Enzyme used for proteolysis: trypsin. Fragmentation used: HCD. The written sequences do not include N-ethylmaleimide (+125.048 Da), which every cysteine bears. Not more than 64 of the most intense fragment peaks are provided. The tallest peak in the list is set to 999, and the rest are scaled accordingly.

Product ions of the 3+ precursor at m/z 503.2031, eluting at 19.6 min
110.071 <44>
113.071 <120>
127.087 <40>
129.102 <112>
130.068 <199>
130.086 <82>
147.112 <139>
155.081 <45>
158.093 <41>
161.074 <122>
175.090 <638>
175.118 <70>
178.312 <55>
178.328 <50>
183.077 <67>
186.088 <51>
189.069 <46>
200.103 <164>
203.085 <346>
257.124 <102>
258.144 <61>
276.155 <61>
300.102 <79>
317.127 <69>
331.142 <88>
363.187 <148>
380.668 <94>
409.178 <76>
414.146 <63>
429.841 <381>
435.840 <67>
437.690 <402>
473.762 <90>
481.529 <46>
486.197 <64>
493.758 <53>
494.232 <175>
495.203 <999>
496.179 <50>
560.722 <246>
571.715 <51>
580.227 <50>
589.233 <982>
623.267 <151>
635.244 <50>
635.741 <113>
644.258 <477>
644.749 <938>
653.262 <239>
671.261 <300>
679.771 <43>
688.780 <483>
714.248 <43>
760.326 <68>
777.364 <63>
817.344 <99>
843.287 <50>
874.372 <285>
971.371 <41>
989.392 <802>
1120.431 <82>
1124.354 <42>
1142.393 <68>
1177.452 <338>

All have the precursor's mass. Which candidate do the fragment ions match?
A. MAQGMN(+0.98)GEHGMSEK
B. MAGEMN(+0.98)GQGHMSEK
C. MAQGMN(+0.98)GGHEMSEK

C, namely MAQGMN(+0.98)GGHEMSEK. b and y ions that find a matching peak: 18 for A, 7 for B and 21 for C.

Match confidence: 0.99
Interpreted peaks:
110.071	imm. H
129.102	y1-H2O
130.068	y2-NH3^2
130.086	y1-NH3
147.112	y1
158.093	internal QG-CO
161.074	internal GM-CO
175.090	a2
186.088	internal QG
189.069	internal GM
200.103	internal AQ
203.085	b2
257.124	internal AQG
258.144	y2-H2O
276.155	y2
317.127	internal QGM
331.142	b3
363.187	y3
380.668	y6^2
409.178	y7^2
435.840	y12^3
437.690	y8^2
486.197	y9-H2O^2
494.232	y4
495.203	y9^2
560.722	y10^2
580.227	y11-H2O^2
589.233	y11^2
623.267	y5
644.258	y12-H2O^2
644.749	y12-NH3^2
653.262	y12^2
679.771	y13-H2O^2
688.780	y13^2
760.326	y6
817.344	y7
874.372	y8
989.392	y9
1120.431	y10
1177.452	y11